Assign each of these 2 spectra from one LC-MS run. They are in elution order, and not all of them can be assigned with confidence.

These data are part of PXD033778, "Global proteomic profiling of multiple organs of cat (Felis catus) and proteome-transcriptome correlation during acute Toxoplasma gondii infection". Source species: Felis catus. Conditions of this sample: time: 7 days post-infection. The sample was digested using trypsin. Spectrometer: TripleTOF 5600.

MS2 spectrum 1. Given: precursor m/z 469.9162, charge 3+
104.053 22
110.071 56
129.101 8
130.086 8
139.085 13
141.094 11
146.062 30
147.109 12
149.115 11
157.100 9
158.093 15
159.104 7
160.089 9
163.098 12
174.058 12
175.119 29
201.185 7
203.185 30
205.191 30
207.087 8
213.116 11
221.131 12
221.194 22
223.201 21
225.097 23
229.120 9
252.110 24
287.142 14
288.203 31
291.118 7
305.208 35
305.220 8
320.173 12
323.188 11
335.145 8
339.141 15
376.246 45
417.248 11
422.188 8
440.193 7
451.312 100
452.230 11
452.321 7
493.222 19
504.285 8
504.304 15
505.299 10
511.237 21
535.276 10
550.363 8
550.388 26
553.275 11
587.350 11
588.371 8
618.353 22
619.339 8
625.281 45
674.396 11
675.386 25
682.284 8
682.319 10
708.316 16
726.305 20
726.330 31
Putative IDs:
1. (+304.21)-AEEEIDEIR: 55%
What each peak is:
158.093,y1-NH3
175.119,y1
288.203,y2
323.188,y5^2
376.246,b1
417.248,y3
452.230,y7^2
505.299,b2

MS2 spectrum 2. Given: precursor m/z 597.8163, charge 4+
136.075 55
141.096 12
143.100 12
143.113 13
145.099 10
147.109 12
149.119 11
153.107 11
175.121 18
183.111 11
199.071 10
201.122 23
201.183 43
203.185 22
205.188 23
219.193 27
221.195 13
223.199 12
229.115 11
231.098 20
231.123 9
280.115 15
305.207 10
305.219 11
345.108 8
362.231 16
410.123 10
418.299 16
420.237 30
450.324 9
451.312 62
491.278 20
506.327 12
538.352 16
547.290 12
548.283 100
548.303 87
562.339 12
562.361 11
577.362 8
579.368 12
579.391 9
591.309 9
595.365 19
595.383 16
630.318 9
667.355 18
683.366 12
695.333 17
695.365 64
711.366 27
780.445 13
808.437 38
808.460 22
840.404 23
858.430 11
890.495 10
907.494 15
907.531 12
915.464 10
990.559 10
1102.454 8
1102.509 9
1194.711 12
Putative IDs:
1. (+304.21)-GADFLVTEVENGGSLGSK(+304.21): 90%
Explained intensity: 25%
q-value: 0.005
Species: Felis catus
Residues whose order the peaks leave open: A2-D3, T7-L15
What each peak is:
362.231,b1
451.312,y1
538.352,y2
548.303,b3
577.362,y3-H2O
595.365,y3
695.365,b4
808.460,b5
907.531,b6
990.559,b7-H2O